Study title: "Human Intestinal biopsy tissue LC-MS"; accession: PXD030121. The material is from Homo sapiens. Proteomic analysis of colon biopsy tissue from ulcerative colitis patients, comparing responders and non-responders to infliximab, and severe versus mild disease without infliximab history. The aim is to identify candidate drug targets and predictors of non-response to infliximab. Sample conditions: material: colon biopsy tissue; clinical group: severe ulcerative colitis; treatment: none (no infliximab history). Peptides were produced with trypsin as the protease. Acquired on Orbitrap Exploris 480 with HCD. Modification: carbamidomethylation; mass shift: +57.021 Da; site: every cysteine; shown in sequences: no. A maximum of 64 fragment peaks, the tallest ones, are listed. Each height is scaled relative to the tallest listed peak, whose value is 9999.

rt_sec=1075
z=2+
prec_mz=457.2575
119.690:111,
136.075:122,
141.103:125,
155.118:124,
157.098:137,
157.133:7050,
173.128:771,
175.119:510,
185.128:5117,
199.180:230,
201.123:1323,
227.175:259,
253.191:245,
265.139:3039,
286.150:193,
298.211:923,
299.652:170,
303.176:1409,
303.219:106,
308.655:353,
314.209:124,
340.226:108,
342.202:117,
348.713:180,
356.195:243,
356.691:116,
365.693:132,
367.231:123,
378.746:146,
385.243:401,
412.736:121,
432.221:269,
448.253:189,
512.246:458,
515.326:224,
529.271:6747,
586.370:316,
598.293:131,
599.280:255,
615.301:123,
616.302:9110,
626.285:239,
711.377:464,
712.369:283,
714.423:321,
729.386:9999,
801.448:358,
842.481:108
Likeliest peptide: ALLSPEQR, probability 99%
Modified residues: none
Molecular formula: C39H68N12O13
Calculated monoisotopic mass: 912.5029 Da
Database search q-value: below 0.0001
Protein: ADP-ribosyl cyclase/cyclic ADP-ribose hydrolase 2 (BST1, Q10588)
Taxon: Homo sapiens
Precursor neutral mass: 912.500 Da
Peak annotations: a2 = 157.133, internal-LS-CO = 173.128, y1 = 175.119, b2 = 185.128, internal-LL-CO = 199.180, internal-LS = 201.123, internal-LL = 227.175, y4++ = 265.139, y2-NH3 = 286.150, b3 = 298.211, y5-H2O++ = 299.652, y2 = 303.176, y5++ = 308.655, internal-LLS = 314.209, y6-H2O++ = 356.195, b4-H2O = 367.231, b4 = 385.243, y7-H2O++ = 412.736, y3 = 432.221, p-H2O++ = 448.253, y4-NH3 = 512.246, y4 = 529.271, y5-H2O = 598.293, y5-NH3 = 599.280, y5 = 616.302, y6-H2O = 711.377, y6 = 729.386